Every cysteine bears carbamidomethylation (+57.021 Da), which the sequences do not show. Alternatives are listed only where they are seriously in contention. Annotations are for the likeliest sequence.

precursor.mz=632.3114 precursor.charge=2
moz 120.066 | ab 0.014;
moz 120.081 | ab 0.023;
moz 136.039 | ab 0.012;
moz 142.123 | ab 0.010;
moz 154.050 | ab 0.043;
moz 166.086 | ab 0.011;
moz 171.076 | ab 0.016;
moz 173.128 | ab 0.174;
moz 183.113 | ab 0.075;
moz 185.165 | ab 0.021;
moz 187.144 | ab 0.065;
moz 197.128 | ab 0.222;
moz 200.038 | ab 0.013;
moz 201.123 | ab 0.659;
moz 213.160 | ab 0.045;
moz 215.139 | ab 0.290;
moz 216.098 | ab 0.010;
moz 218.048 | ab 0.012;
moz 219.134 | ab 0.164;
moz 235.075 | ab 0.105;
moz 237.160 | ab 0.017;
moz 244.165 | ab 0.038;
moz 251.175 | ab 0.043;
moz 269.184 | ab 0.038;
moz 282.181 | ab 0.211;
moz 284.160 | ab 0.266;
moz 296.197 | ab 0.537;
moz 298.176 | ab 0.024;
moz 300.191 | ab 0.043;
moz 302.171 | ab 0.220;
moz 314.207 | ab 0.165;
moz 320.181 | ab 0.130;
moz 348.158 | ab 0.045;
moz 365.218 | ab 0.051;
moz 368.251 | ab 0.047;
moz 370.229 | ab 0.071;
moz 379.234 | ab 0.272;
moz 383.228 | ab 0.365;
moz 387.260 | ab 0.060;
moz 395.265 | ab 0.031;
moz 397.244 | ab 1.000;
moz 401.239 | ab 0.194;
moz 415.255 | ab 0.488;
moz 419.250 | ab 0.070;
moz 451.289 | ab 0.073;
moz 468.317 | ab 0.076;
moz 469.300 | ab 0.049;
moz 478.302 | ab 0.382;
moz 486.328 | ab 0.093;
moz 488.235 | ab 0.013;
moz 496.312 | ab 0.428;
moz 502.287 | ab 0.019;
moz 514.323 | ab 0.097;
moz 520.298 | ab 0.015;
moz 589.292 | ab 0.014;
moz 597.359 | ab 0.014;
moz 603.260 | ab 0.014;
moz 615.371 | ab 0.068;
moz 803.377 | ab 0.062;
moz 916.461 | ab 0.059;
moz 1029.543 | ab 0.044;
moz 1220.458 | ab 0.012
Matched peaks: y(2) = 244.165, y(4) = 488.235, y(5) = 603.260, y(7) = 803.377, y(8) = 916.461, y(9) = 1029.543, b(2) = 235.075, b(3) = 348.158, b(2)-CH4SO = 171.076, b(3)-CH4SO = 284.160, b(4)-CH4SO = 397.244, b(6)-CH4SO = 597.359
Proposed peptides:
#1 SM[Oxidation]IISIDDEPK, probability 90%
Mass error: +1.4 ppm
Bond coverage: 6 of 10
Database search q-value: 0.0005
Source protein: Exosortase/archaeosortase family protein (NCAV_0569, A0A2K5AQ47)
Position in protein: 704-714
Species: Candidatus Nitrosocaldus

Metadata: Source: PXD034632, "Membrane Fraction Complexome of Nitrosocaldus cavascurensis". organism=Candidatus Nitrosocaldus cavascurensis. Digested with trypsin. Measured on Q Exactive HF. Multiply charged fragments may be listed at their singly charged m/z, since the data were charge-deconvoluted.